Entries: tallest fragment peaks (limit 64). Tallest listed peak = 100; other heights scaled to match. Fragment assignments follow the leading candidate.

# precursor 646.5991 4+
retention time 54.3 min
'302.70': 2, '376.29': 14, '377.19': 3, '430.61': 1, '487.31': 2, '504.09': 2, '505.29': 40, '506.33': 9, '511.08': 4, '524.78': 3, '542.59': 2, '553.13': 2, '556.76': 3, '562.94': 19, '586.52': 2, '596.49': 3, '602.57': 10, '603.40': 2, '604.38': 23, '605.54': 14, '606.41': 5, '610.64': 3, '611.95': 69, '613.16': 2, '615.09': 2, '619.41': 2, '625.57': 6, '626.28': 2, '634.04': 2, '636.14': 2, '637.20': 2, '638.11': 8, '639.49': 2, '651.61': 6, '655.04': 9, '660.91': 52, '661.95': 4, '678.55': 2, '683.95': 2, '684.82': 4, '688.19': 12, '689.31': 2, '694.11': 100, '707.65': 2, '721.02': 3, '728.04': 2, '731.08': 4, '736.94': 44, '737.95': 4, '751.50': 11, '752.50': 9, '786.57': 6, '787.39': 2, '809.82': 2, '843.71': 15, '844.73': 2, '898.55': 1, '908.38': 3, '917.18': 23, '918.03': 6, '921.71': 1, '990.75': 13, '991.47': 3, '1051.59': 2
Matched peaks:
302.70  y3++
376.29  y1+
377.19  y1+ 13C
487.31  y2-H2O+
505.29  y2+
506.33  y2+ 13C
562.94  b13+++
604.38  y3+
611.95  b14+++
660.91  b15+++
694.11  b16+++
721.02  b11++
736.94  b17+++
751.50  y4+
786.57  b12++
843.71  b13++
917.18  b14++
990.75  b15++
Match: (tmt)-IAPTPHHTPQMMNFFVEK(tmt), secure
PTMs: a TMT 6/10/11-plex tag on the N-terminus and a TMT 6/10/11-plex tag on K18; Monoisotopic mass: 2582.3544 Da; Intensity explained: 73%; From protein: 5-aminolevulinate synthase, non-specific, mitochondrial (Alas1, Q8VC19); Protein positions: 574-591; Species: Mus musculus; Measured neutral mass: 2582.367 Da

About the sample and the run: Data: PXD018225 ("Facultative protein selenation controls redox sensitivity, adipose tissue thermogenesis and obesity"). This one is from Mus musculus. Protease for the digest: trypsin. The mass spectrometer used was LTQ Orbitrap Velos, with CID as the fragmentation method. Expect fragment mass errors of up to 0.5 m/z.